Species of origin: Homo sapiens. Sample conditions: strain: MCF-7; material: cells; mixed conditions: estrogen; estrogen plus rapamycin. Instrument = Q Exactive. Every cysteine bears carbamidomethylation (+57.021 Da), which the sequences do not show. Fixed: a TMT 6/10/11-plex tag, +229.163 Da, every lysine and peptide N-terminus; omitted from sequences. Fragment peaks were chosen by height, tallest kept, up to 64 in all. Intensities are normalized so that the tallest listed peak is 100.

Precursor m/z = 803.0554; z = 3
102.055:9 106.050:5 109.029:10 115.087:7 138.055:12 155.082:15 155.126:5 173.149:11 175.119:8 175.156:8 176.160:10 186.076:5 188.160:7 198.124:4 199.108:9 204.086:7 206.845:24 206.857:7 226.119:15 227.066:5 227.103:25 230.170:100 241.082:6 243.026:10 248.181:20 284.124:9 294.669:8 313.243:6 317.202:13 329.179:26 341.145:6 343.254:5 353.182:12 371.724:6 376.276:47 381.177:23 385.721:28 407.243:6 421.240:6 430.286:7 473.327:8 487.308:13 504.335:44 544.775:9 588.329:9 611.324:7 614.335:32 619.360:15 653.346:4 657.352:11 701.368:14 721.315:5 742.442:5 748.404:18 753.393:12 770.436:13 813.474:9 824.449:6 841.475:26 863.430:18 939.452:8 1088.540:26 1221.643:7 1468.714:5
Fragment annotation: y1 at 376.28; y2 at 504.34; y3 at 619.36; y4 at 748.40; y5 at 863.43; y7 at 1088.54; y7^2 at 544.78; y11 at 1468.71; b1 at 317.20; b3 at 588.33; b3^2 at 294.67; b6 at 939.45; y2-NH3 at 487.31; b4-H3PO4 at 657.35; b4-H3PO4^2 at 329.18; b5-H3PO4 at 770.44; b5-H3PO4^2 at 385.72; b6-H3PO4 at 841.48; b6-H3PO4^2 at 421.24; b10-H3PO4 at 1221.64; b10-H3PO4^2 at 611.32; internal PG at 155.08; internal PQ-CO at 198.12; internal PE-CO at 199.11; internal PQ at 226.12; internal PE at 227.10; internal GPE at 284.12; internal PQD at 341.15; internal PGPE at 381.18; imm E at 102.06; whole tag at 230.17
Suggested sequence: SRDS[Phospho]LAPGPEPQDEDQK (prob. 99%)
Chemical formula: C92[13C]8H162N25[15N]2O39P
Calculated mass: 2406.1470 Da
Precursor mass error: -1.1 ppm
Matched intensity: 65%
Measured neutral mass: 2406.144 Da
Stretches of unproven order: R2-D3, S4-A6, P7-E10, P11-Q12